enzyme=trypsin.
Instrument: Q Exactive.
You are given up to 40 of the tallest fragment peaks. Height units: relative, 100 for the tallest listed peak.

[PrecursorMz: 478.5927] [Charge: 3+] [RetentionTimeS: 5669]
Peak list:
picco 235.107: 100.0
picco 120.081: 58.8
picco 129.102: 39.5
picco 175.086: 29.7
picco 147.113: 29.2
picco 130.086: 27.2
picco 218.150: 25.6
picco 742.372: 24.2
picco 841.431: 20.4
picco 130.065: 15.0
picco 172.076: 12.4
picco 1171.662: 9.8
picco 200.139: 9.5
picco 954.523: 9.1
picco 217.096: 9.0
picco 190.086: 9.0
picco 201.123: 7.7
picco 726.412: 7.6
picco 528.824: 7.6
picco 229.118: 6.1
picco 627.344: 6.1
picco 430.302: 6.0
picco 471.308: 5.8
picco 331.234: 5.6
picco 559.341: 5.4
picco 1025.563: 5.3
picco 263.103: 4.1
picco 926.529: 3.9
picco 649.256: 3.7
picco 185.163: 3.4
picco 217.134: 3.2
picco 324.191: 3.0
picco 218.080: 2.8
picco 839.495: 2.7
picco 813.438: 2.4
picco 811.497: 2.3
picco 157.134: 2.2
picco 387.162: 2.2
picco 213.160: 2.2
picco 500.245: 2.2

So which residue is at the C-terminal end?
Lysine (K).

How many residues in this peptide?
It contains 12 residues.

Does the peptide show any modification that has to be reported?
Modifications to report: none.

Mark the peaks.
* 147.113 = y1 +K
* 218.150 = y2 +A
* 331.234 = y3 +L
* 430.302 = y4 +V
* 559.341 = y5 +E
* 471.308 = y8(2+) +RLI
* 528.824 = y9(2+) +D
* 1171.662 = y10 +D
* 263.103 = b2 +DF
* 649.256 = b5 +DDR
* 129.102 = y1-18
* 130.086 = y1-17
* 200.139 = y2-18
* 201.123 = y2-17
* 235.107 = a2
* 185.163 = internal-VL-28
* 213.160 = internal-VL
* 229.118 = internal-EV
* 387.162 = internal-DDR
* 500.245 = internal-DDRL
* 120.081 = imm(F)

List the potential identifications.
DFDDRLIEVLAK
Match confidence: firm, 99%
Next best: none in contention